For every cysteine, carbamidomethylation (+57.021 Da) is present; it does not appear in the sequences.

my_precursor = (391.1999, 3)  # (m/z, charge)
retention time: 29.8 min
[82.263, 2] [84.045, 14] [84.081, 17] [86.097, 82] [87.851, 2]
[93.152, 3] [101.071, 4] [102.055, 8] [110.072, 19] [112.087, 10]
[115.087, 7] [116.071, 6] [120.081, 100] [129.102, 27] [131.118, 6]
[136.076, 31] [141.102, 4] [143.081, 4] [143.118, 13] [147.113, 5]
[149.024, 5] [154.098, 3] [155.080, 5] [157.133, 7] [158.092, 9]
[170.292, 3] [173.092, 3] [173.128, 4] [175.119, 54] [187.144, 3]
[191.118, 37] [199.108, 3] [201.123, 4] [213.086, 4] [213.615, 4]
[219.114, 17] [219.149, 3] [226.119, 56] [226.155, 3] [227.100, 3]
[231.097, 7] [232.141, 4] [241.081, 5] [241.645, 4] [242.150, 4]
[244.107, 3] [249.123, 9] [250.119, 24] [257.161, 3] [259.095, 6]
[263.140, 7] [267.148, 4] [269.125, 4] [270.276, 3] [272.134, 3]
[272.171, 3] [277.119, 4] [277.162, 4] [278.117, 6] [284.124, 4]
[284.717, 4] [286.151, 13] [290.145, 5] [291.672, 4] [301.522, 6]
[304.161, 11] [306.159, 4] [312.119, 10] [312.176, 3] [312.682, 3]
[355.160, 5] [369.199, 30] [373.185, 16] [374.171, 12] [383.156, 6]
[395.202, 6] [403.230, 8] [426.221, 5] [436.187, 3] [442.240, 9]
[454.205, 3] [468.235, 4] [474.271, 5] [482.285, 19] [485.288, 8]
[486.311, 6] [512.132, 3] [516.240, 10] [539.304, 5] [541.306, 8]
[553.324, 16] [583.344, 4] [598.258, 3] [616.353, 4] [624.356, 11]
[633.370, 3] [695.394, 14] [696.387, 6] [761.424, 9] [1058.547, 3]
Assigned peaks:
84.045 Imm-E-H2O
86.097 Imm-L/I
102.055 Imm-E
110.072 Imm-H
112.087 Imm-R-NH3
115.087 int AA-CO
120.081 Imm-F
143.081 int AA
158.092 y1-NH3+
175.119 y1+
191.118 a2+
219.114 b2+
231.097 int EE-CO
241.081 int EE-H2O
241.645 y4++
242.150 int ALG
249.123 int FE-CO
259.095 int EE
277.119 int FE
277.162 y5++
312.176 y2+
312.682 y6++
369.199 y3+
468.235 y9-H2O++
482.285 y4+
553.324 y5+
624.356 y6+
695.394 y7+
Candidate: AFEEAAALGHR
Match confidence: 0.99
Runners-up: none found
Modifications: none
Formula: C51H78N16O16
Share of listed intensity explained: 50%
Measured neutral mass: 1170.578 Da
Cleavage: one end was not made by the enzyme

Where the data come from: Biological source: Streptomyces peucetius subsp. caesius. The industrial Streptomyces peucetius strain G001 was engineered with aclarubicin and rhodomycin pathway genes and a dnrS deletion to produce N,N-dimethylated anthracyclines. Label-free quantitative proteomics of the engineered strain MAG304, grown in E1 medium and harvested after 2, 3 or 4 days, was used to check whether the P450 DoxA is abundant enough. The peptides result from digestion with trypsin. Fragment spectra were generated by HCD and measured on Q Exactive HF.